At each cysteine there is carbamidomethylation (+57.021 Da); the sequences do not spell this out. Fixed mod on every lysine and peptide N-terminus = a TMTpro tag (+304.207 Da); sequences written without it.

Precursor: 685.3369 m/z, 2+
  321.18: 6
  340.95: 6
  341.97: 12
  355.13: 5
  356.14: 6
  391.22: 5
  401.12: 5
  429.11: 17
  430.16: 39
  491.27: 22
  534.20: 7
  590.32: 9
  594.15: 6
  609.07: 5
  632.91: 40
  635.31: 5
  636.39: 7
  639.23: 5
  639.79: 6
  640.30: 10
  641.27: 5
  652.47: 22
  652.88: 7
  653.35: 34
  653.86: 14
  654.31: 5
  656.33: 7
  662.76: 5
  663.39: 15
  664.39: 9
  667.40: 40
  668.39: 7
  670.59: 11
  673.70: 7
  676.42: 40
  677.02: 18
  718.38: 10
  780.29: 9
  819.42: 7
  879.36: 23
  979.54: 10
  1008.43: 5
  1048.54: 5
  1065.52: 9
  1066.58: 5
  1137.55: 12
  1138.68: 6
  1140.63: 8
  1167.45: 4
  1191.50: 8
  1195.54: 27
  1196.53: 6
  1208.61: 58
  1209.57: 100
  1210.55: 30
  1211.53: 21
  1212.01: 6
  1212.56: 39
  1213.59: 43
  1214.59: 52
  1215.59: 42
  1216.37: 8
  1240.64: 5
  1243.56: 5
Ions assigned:
391.22: y3
491.27: b2
534.20: y4-NH3
590.32: b3
635.31: y5-NH3
652.47: y5
676.42: precursor-H2O 2+
718.38: b4
780.29: y6
819.42: b5
879.36: y7
979.54: b6
1008.43: y8
1048.54: b7-H2O
1195.54: b8
1196.53: b8 13C
Match: GEVQTCSER - 99%
Elemental formula: C48[13C]7H93N15[15N]2O21S
Calculated mass: 1368.6628 Da
Intensity explained: 21%
Bond coverage: 7 of 8
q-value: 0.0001
From protein: V-type immunoglobulin domain-containing suppressor of T-cell activation (VSIR, Q9H7M9)
Neutral mass: 1368.659 Da
Stretches of unproven order: S7-E8

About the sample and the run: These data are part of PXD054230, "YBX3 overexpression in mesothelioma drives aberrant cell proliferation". Taxonomy: Homo sapiens. Recorded for this sample: material: cultured cells; mixed conditions: mesothelioma patient-derived cell lines 7T, 8T, 13T and healthy primary control cells. Protease used: trypsin. Tandem mass spectra were obtained on Orbitrap Fusion Lumos by means of CID fragmentation. Fragment m/z values are accurate only to about 0.5.